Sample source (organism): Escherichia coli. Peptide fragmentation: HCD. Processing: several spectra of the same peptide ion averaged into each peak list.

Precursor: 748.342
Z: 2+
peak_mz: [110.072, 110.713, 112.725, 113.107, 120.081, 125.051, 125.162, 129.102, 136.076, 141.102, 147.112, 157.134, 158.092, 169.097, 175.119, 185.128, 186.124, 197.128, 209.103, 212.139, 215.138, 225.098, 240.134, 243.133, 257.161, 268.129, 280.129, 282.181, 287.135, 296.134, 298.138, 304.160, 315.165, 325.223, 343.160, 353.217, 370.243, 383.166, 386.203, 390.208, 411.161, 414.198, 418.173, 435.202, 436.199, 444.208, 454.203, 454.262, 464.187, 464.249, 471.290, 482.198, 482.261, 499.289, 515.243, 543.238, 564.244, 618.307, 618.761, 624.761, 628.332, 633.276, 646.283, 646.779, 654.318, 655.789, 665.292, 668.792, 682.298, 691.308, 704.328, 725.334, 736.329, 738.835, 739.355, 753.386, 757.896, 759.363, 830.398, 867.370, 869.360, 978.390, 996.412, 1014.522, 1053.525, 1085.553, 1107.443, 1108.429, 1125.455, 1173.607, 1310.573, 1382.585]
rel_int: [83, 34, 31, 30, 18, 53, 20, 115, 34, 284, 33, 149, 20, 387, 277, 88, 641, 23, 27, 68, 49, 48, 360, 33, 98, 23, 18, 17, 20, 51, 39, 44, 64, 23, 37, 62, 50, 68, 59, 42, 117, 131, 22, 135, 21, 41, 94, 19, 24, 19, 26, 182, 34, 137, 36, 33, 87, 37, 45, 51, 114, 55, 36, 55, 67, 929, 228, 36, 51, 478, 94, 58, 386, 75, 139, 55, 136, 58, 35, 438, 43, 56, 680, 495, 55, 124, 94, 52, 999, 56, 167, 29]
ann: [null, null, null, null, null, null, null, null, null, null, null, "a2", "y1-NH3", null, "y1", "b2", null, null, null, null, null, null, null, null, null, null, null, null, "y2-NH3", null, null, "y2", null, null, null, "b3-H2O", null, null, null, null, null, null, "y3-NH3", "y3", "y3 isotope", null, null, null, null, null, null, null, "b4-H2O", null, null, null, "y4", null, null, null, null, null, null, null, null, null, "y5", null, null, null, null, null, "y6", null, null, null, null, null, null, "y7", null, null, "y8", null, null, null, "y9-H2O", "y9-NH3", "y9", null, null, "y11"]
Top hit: IAK[+58.0055]EEMATEMER
Chance of being right: 99%
Mods: carboxymethylation on K3 | Chemical formula: C60H102N16O24S2 | Calculated mass: 1494.6694 Da | Explained intensity: 34% | Backbone bonds with an ion: 11 of 11 | Species: Escherichia coli | Stretches of unproven order: none